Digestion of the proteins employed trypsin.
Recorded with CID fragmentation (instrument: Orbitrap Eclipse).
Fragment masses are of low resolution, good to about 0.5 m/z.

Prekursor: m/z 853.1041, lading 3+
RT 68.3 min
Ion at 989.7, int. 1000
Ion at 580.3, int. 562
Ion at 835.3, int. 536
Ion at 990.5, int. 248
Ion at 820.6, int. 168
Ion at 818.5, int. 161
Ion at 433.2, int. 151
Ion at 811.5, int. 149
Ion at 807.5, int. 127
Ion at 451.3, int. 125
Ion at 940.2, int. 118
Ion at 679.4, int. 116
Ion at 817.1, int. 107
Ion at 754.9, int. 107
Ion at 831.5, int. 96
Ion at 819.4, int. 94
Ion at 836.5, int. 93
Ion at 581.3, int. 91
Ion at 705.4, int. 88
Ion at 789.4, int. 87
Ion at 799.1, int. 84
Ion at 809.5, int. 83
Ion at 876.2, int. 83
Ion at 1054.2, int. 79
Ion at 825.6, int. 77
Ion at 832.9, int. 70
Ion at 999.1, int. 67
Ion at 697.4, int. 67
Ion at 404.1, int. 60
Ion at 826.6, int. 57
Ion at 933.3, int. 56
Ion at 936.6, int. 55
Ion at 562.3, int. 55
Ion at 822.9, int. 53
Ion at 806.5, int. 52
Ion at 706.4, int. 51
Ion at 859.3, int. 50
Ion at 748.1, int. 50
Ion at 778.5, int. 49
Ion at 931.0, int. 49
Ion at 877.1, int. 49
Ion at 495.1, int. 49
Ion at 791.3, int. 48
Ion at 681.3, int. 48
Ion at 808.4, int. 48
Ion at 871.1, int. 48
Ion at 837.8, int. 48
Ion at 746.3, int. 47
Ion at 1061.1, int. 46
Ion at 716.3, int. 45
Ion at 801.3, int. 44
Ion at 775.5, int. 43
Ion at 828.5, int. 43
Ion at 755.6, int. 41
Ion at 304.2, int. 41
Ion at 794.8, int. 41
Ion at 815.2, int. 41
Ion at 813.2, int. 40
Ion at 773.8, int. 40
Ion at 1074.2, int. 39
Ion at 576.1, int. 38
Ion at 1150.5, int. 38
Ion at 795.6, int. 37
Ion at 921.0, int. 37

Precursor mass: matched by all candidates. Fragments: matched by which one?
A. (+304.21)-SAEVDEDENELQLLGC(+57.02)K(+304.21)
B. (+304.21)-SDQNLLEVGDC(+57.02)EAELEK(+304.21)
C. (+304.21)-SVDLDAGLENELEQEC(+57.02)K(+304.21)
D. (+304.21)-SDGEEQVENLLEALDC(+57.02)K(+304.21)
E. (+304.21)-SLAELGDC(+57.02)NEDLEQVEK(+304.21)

The answer is (+304.21)-SLAELGDC(+57.02)NEDLEQVEK(+304.21), option E. Match counts for b and y ions: 5 for A, 3 for B, 2 for C, 4 for D and 11 for E.

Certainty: high, 99%
Fragment assignments: y1-H2O = 433.2 | y1 = 451.3 | y2-H2O = 562.3 | y2 = 580.3 | y2 13C = 581.3 | y3 = 679.4 | b10++ = 697.4 | b4 = 705.4 | b4 13C = 706.4 | b11++ = 754.9 | y4 = 807.5 | y4 13C = 808.4 | b12++ = 811.5 | b5 = 818.5 | b5 13C = 819.4 | b13++ = 876.2 | y5 = 936.6 | b14++ = 940.2 | b15++ = 989.7 | b8 = 1150.5